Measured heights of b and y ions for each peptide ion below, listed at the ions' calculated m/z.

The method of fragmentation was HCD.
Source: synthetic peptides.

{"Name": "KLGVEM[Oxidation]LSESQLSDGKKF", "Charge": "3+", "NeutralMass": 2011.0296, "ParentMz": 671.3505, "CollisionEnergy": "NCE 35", "masses": [681.357, 294.181, 166.086, 794.441, 479.298, 674.354, 942.475, 337.681, 527.319, 787.438, 242.186, 594.325, 398.276, 437.739, 1003.513, 1009.531, 874.470, 341.182, 397.724, 422.276, 505.269, 922.499, 502.260, 545.776, 613.307, 1090.545, 1138.574, 1218.604, 1225.606, 299.208, 885.933], "heights": [100, 81, 57, 57, 52, 48, 38, 33, 33, 33, 29, 29, 24, 24, 24, 24, 19, 14, 14, 14, 14, 14, 10, 10, 10, 10, 10, 10, 10, 5, 5], "ann": ["y6", "y2", "y1", "y7", "y4", "b6", "y17^2+", "b6^2+", "b5", "b7", "b2", "y5", "b4", "b8^2+", "b9", "y9", "b8", "y6^2+", "y7^2+", "y3", "y9^2+", "y8", "b9^2+", "b10^2+", "y11^2+", "b10", "y10", "b11", "y11", "b3", "y16^2+"]}

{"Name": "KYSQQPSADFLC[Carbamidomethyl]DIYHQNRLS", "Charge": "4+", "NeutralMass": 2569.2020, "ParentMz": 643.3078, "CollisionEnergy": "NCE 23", "masses": [645.972, 653.304, 840.894, 709.846, 635.315, 876.412, 783.380, 968.455, 919.928, 410.203, 573.289, 522.589, 890.437, 473.566, 507.256, 318.161, 754.395, 1005.464, 106.050, 292.166, 576.770, 503.235, 515.775, 445.722, 560.931, 819.400, 1152.532, 110.071, 435.872, 633.312, 366.687], "heights": [100, 98, 73, 70, 62, 50, 46, 38, 18, 16, 15, 13, 11, 10, 10, 9, 9, 9, 8, 7, 7, 6, 6, 5, 5, 5, 5, 4, 4, 4, 3], "ann": ["y16^3+", "y10^2+", "y13^2+", "y11^2+", "b5", "y14^2+", "y12^2+", "y16^2+", "y15^2+", "b7^2+", "y9^2+", "y12^3+", "b8", "y11^3+", "b4", "b5^2+", "y6", "b9", "y1", "b2", "b10^2+", "b9^2+", "y8^2+", "b8^2+", "y13^3+", "b7", "b10", "immonium H", "y10^3+", "b11^2+", "b6^2+"]}

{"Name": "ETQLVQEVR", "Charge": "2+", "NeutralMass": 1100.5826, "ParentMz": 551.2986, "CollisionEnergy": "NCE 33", "masses": [630.357, 531.289, 743.441, 274.187, 871.500, 403.230, 175.119, 359.156, 472.240, 231.098, 315.682, 972.547], "heights": [100, 94, 66, 28, 28, 22, 17, 12, 5, 4, 2, 1], "ann": ["y5", "y4", "y6", "y2", "y7", "y3", "y1", "b3", "b4", "b2", "y5^2+", "y8"]}

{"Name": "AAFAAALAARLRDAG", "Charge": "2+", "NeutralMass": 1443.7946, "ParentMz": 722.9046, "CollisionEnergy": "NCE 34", "masses": [649.870, 290.150, 361.187, 432.224, 503.261, 651.867, 592.357, 687.390, 143.081, 531.289, 578.333, 1013.585, 1084.622, 829.464, 1155.659, 507.296, 542.815, 616.345, 758.420, 942.548, 418.204, 685.389, 471.778, 914.521, 415.236], "heights": [100, 52, 30, 21, 17, 17, 15, 10, 9, 9, 9, 9, 7, 6, 6, 5, 5, 5, 5, 5, 4, 4, 3, 3, 2], "ann": ["b13^2+", "b3", "b4", "b5", "b6", "y13^2+", "b12^2+", "y6", "b2", "y5", "y12^2+", "y10", "y11", "y8", "y12", "y10^2+", "y11^2+", "b7", "b9", "y9", "y4", "b14^2+", "y9^2+", "b10", "y8^2+"]}

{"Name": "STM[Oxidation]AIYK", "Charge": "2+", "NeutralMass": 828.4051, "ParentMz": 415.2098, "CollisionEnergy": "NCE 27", "masses": [641.333, 310.176, 494.297, 189.087, 147.113, 371.694, 407.159, 423.260, 742.380, 321.170, 336.122, 520.244], "heights": [100, 67, 58, 41, 39, 33, 21, 19, 16, 9, 8, 4], "ann": ["y5", "y2", "y4", "b2", "y1", "y6^2+", "b4", "y3", "y6", "y5^2+", "b3", "b5"]}